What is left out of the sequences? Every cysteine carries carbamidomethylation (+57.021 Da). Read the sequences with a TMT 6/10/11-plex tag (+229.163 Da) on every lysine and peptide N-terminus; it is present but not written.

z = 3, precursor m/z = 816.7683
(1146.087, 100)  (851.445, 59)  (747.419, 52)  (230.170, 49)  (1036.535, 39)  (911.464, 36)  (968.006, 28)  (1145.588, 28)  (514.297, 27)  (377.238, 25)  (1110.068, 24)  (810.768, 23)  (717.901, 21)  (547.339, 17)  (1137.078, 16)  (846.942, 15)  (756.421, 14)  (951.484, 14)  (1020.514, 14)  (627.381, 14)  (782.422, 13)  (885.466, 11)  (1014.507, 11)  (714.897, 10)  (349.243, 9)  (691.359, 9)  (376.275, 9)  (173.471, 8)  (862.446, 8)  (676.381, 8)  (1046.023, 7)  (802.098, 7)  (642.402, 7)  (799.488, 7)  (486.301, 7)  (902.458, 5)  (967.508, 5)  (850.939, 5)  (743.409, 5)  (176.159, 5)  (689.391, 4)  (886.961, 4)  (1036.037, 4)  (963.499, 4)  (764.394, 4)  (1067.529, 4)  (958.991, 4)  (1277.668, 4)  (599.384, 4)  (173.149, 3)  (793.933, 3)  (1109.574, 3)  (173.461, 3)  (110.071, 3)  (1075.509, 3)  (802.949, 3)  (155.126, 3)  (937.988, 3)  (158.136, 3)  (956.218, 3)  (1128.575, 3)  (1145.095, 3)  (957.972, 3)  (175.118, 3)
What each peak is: 376.28: y1, 547.34: y3, 676.38: y4, 747.42: y5, 862.45: y6, 963.50: y7, 1020.51: y8, 689.39: y9 2+, 717.90: y10 2+, 782.42: y11 2+, 846.94: y12 2+, 911.46: y13 2+, 968.01: y14 2+, 1036.54: y15 2+, 691.36: y15 3+, 377.24: b1, 514.30: b2, 627.38: b3, 756.42: b4, 885.47: b5, 1014.51: b6, 714.90: b8 2+, 743.41: b9 2+, 793.93: b10 2+, 851.45: b11 2+, 886.96: b12 2+, 951.48: b13 2+, 902.46: y13-H2O 2+, 349.24: a1, 486.30: a2, 599.38: a3, 810.77: precursor-H2O 3+, 110.07: Imm-H, 230.17: whole tag
Top hit: FHIEEEGKGTDAEGNK
Match probability: 0.99
Modifications: only the fixed ones; Precursor mass error: -2.9 ppm; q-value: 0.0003; Protein match: Phosphoglycerate kinase (CTHT_0037370, G0S7X8); Protein positions: 124-139; Organism: Chaetomium thermophilum

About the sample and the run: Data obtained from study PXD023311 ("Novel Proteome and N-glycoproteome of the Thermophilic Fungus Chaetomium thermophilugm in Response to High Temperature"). The sample originates from Thermochaetoides thermophila. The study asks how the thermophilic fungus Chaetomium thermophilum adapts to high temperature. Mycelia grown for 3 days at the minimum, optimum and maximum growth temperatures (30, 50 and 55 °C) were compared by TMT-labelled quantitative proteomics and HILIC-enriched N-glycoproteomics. Recorded for this sample: strain: CGMCC 3.17990; material: mycelium; medium: CCM medium; time: 3 days growth; temperature: 30, 50 and 55 °C mixed in one TMT set; fraction: 6. The protease here was trypsin. Fragmentation by HCD; spectra measured on Q Exactive Plus.